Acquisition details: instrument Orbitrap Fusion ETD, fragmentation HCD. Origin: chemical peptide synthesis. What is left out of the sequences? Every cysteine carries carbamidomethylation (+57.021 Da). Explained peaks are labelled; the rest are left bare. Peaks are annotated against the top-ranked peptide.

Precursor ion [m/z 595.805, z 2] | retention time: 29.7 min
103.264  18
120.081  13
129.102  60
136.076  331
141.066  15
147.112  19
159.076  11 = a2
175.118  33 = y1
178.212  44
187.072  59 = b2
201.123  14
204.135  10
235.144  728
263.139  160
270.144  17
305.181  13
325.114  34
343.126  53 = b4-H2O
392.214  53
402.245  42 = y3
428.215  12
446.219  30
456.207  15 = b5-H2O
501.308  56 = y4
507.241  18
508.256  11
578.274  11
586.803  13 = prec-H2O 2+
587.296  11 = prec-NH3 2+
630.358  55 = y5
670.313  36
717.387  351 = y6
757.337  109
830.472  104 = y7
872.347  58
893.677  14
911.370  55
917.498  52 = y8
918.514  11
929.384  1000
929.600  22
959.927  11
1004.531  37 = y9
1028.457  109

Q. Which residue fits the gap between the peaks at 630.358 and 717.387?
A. The gap amounts to 87.029; the matching residue is serine (S) at residue mass 87.032.

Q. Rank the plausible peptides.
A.
1. ADSSLSEVNLR | 99%

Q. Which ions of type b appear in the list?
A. b2.

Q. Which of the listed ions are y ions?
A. y1, y3, y4, y5, y6, y7, y8 and y9.